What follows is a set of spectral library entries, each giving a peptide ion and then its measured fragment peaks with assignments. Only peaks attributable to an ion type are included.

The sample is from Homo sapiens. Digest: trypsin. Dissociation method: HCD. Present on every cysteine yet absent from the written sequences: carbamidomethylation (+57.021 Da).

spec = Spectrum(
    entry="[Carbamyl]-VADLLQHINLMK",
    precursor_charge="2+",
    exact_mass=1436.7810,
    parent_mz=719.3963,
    mz_values=[101.072,104.053,110.072,115.087,129.103,130.087,143.082,147.113,200.140,201.124,214.119,228.135,229.119,242.151,278.154,300.156,329.146,379.210,391.237,413.240,414.236,442.230,478.277,498.787,505.281,612.842,618.367,648.361,710.883,755.425,820.433,866.457,883.483,933.519,996.567,1047.559,1109.654,1160.643,1224.679,1295.718],
    intensity_values=[9,23,16,60,38,26,89,51,8,26,26,12,24,14,37,22,100,8,14,7,13,49,9,9,33,19,25,35,9,53,10,27,44,11,51,15,12,19,21,12],
    ann=["imm(Q)","imm(M)","imm(H)","a1","y1-H2O","y1-NH3","b1","y1","int. IN-CO","int. DL-CO","b2","int. IN","int. DL","int. LQ","y2","int. ADL","b3","int. LQH","y3","int. ADLL","a4","b4","int. HINL","y8 2+","y4","y10 2+","y5","y11 2+","parent-NH3 2+","y6","b7","y7-NH3","y7","b8","y8","b9","y9","b10","y10","y11"]
)
Estimated probability: 99%